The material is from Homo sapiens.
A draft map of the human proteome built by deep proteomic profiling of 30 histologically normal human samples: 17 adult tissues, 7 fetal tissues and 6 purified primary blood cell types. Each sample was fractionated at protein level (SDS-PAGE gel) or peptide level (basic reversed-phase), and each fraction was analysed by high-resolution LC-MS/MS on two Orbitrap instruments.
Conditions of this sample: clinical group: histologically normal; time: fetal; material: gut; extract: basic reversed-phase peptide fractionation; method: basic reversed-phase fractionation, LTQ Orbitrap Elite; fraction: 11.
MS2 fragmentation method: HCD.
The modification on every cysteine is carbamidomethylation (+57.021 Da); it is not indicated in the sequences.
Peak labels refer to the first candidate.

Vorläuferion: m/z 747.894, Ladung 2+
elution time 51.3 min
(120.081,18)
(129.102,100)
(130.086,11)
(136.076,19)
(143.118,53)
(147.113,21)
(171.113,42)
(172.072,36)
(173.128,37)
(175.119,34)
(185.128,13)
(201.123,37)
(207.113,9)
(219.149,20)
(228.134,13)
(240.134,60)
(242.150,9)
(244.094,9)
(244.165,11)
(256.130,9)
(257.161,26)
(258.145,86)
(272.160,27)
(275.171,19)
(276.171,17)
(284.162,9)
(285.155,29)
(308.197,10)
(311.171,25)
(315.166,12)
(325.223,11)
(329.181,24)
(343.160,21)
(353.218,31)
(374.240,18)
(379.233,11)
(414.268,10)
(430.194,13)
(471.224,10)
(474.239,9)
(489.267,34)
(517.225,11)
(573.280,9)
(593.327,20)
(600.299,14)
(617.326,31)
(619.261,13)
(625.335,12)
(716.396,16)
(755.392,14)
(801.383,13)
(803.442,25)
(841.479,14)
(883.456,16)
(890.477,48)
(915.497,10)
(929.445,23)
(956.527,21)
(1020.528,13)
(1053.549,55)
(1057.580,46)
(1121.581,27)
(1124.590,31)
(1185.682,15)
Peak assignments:
147.113,y(1)
275.171,y(2)
374.240,y(3)
489.267,y(4)
617.326,y(5)
716.396,y(6)
171.113,b(2)
258.145,b(3)
129.102,y(1)-H2O
130.086,y(1)-NH3
257.161,y(2)-H2O
600.299,y(5)-NH3
240.134,b(3)-H2O
353.218,b(4)-H2O
143.118,a(2)
272.160,internal SLA
315.166,internal SVQ
343.160,internal VQD
430.194,internal SVQD
136.076,imm Y
Assignment: GISLAYSSVQDVQK
Probability: 99%
Other contenders: none close
Modified residues: none; Intensity explained: 43%; Bond coverage: 8 of 13; From protein: ADP-ribosylhydrolase ARH3 (ADPRS, Q9NX46); Neutral mass: 1493.773 Da